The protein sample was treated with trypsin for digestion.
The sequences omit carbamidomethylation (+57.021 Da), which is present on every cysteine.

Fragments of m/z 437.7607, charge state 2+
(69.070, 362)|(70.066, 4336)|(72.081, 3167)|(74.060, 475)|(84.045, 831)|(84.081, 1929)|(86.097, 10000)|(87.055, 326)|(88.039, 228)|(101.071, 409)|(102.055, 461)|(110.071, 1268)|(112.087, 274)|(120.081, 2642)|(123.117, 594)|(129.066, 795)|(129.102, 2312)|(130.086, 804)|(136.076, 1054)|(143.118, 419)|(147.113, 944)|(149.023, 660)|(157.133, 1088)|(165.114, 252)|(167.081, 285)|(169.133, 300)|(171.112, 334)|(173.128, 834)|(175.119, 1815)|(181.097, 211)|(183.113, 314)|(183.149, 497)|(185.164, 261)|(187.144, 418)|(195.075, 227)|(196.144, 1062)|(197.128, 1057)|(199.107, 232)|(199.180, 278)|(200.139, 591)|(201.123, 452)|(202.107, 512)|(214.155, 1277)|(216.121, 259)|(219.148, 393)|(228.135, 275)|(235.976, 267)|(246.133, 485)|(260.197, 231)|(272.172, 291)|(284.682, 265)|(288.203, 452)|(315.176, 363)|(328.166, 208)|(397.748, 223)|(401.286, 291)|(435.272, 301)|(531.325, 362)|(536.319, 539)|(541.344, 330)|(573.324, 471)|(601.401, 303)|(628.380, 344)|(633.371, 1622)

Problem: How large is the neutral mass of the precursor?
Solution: M = (m/z − 1.00728) × 2 = 873.507 Da.

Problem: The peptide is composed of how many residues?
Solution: Length: 7 residues.

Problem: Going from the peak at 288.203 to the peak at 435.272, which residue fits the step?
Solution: The interval measures 147.069 and matches phenylalanine (F), residue mass 147.068.

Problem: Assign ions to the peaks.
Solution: 70.066 P immonium; 74.060 T immonium; 84.045 Q-NH3 immonium; 86.097 L/I immonium; 101.071 a(1); 112.087 R-NH3 immonium; 120.081 F immonium; 171.112 int. PT-CO; 175.119 y(1); 181.097 int. PT-H2O; 199.107 int. PT; 214.155 a(2); 288.203 y(2); 435.272 y(3); 536.319 y(4); 633.371 y(5)

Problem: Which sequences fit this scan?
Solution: QIPTFIR 99%